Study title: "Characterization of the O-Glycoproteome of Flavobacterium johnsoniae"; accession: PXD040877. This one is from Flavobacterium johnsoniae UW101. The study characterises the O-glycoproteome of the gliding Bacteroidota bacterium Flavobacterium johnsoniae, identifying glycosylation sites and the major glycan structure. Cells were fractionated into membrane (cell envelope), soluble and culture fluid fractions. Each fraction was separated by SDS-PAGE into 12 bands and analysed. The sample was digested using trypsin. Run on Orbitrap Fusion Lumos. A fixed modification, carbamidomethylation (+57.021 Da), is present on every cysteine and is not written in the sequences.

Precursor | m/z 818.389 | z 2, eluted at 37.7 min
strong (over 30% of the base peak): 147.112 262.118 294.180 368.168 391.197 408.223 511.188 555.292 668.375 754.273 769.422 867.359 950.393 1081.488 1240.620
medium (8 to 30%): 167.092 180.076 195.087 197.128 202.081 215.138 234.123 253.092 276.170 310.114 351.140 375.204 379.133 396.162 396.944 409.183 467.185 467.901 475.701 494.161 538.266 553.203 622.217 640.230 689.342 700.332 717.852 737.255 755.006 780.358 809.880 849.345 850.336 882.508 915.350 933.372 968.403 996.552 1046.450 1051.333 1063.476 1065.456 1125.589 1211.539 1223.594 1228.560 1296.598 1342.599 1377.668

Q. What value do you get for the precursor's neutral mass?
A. 1634.763 Da = 2 × (m/z − 1.00728).

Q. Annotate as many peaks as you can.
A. y1 +K = 147.112, y2 +F = 294.180, y3 +N = 408.223, y4 +F = 555.292, y5 +L = 668.375, y6 +T = 769.422, y7 +L = 882.508, y8 +N = 996.552, y9 +E = 1125.589, y10 +D = 1240.620, y11 +H = 1377.668, y11++ = 689.342, y12++ +G = 717.852, b2 +SN = 202.081, b4 +GH = 396.162, b5 +D = 511.188, b6 +E = 640.230, b7 +N = 754.273, b8 +L = 867.359, b9 +T = 968.403, b10 +L = 1081.488, b11 +F = 1228.560, b12 +N = 1342.599, y2-H2O = 276.170, y3-NH3 = 391.197, y4-NH3 = 538.266, y10-NH3 = 1223.594, b4-NH3 = 379.133, b5-NH3 = 494.161, b6-H2O = 622.217, b8-H2O = 849.345, b8-NH3 = 850.336, b9-H2O = 950.393, b9-H2O++ = 475.701, b10-H2O = 1063.476, b11-NH3 = 1211.539, a4 = 368.168, parent-NH3++ = 809.880, GH-CO internal = 167.092, GH internal = 195.087, LT-H2O internal = 197.128, LT internal = 215.138, FN-CO internal = 234.123, HD internal = 253.092, FN internal = 262.118, GHD internal = 310.114, LFN internal = 375.204, FNF internal = 409.183

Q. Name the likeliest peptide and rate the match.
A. SNGHDENLTLFNFK
Estimated confidence: 99%